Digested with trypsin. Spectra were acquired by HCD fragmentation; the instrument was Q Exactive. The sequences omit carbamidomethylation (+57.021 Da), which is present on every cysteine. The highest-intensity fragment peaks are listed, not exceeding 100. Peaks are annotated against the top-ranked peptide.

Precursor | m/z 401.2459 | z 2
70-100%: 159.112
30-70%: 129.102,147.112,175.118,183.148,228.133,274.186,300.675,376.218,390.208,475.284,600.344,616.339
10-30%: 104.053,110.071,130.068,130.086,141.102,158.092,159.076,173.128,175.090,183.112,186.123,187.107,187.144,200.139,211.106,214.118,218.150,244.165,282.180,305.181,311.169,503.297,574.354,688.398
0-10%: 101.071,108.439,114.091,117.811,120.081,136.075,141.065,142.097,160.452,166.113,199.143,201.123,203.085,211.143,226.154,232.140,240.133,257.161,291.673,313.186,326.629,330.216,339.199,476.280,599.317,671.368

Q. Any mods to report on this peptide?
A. No, there is none to report.

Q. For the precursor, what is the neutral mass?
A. Computed: 800.477 Da. Method: (m/z − 1.00728) × 2.

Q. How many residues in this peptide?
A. 8 residues.

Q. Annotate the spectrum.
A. 147.112 -> y1+; 218.150 -> y2+; 305.181 -> y3+; 376.218 -> y4+; 475.284 -> y5+; 574.354 -> y6+; 688.398 -> y7+; 228.133 -> b2+; 129.102 -> y1-H2O+; 130.086 -> y1-NH3+; 201.123 -> y2-NH3+; 671.368 -> y7-NH3+; 211.106 -> b2-NH3+; 200.139 -> a2+; 313.186 -> int NVV

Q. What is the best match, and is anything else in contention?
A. {"INVVASAK": "very strong, 99%"}

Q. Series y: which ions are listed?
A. y1, y2, y3, y4, y5, y6 and y7.

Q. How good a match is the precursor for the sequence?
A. Theory gives m/z 401.2451; the error is then +2.0 ppm.

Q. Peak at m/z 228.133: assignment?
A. Assignment for m/z 228.133: b2+, i.e. the first 2 residues (IN), charge 1+.